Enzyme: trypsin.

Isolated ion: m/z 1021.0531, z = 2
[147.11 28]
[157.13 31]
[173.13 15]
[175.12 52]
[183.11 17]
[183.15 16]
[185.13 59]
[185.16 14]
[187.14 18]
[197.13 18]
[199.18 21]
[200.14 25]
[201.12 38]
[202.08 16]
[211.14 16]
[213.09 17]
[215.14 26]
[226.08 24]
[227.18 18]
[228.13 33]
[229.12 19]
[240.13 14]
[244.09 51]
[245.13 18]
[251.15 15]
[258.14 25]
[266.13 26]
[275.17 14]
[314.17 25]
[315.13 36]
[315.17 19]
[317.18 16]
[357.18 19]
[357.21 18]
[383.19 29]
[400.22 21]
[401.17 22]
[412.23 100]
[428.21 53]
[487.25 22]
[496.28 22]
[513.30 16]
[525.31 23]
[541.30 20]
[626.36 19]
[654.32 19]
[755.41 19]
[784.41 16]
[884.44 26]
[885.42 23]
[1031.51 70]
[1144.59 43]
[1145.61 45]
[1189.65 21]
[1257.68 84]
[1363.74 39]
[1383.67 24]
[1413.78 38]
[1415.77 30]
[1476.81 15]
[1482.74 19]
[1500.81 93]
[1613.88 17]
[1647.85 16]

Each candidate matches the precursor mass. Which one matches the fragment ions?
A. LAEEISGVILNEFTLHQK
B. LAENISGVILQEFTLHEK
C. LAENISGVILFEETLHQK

C fits best.

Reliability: 0.99
Assigned peaks:
| m/z | ion |
|---|---|
| 412.23 | y3 |
| 1500.81 | y13 |
| 1257.68 | y10 |
| 1031.51 | y8 |
| 185.13 | b2 |
| 428.21 | b4 |
| 244.09 | int. EN |
| 1145.61 | y9 13C |
| 1144.59 | y9 |
| 201.12 | int. IS |
| 1413.78 | y12 |
| 315.13 | int. AEN |
| 228.13 | int. NI |
| 157.13 | a2 |
| 1415.77 | b13 |
| 147.11 | y1 |
| 266.13 | int. HQ |
| 884.44 | y7 |
| 215.14 | int. TL |
| 200.14 | int. NI-CO |
| 314.17 | b3 |
| 258.14 | y2-NH3 |
| 226.08 | int. EN-H2O |
| 525.31 | y4 |
| 400.22 | a4 |
| 199.18 | int. IL-CO |
| 541.30 | b5 |
| 315.17 | int. NIS |
| 626.36 | y5 |
| 357.18 | int. ENI |
| 755.41 | y6 |
| 227.18 | int. IL |
| 357.21 | int. ISGV |
| 197.13 | int. TL-H2O |
| 187.14 | int. TL-CO |
| 183.11 | int. IS-H2O |
| 1613.88 | y14 |
| 784.41 | b8 |
| 513.30 | a5 |
| 251.15 | int. LH |
| 173.13 | int. IS-CO |
| 275.17 | y2 |